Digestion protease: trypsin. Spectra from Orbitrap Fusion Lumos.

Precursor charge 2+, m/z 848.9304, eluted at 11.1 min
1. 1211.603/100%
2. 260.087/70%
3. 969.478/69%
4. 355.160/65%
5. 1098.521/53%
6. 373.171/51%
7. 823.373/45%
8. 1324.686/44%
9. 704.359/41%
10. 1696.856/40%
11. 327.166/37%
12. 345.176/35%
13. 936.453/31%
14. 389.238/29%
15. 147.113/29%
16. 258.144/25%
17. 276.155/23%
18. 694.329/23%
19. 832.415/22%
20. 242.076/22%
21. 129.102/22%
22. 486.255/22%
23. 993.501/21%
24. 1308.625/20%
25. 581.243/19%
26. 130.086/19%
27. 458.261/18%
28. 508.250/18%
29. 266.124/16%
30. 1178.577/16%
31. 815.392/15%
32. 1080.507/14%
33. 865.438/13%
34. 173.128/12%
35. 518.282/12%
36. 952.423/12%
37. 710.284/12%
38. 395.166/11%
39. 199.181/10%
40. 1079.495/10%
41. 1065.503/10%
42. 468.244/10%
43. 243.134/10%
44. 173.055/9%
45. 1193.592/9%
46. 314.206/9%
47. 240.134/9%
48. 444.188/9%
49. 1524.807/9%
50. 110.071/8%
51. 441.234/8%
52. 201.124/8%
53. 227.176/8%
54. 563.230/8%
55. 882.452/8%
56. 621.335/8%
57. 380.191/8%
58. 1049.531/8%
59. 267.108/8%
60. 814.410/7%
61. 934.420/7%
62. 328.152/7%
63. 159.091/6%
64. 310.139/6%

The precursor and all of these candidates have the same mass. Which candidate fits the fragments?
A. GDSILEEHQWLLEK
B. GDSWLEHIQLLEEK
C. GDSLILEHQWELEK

GDSLILEHQWELEK, listed as C. Ion matches (b and y): 11 for A, 6 for B and 18 for C.

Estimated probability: 99%
Assigned peaks: imm(H) 110.071, y_1-H2O 129.102, y_1-NH3 130.086, y_1 147.113, imm(W) 159.091, b_2 173.055, int SL-CO 173.128, int LI-CO 199.181, int SL 201.124, int LI 227.176, b_3-H2O 242.076, int LE 243.134, y_2-H2O 258.144, b_3 260.087, int HQ 266.124, int EH 267.108, y_2 276.155, int SLI 314.206, a_4 345.176, b_4-H2O 355.160, b_4 373.171, int LEH 380.191, y_3 389.238, int EHQ 395.166, int QWE 444.188, a_5 458.261, b_5-H2O 468.244, b_5 486.255, int LEHQ 508.250, y_4 518.282, int EHQW 581.243, y_5 704.359, y_6-H2O 814.410, y_6-NH3 815.392, y_6 832.415, b_8 865.438, y_7 969.478, b_9 993.501, y_8-H2O 1080.507, y_8 1098.521, y_9-H2O 1193.592, y_9 1211.603, b_11 1308.625, y_10 1324.686, y_12 1524.807, p 1696.856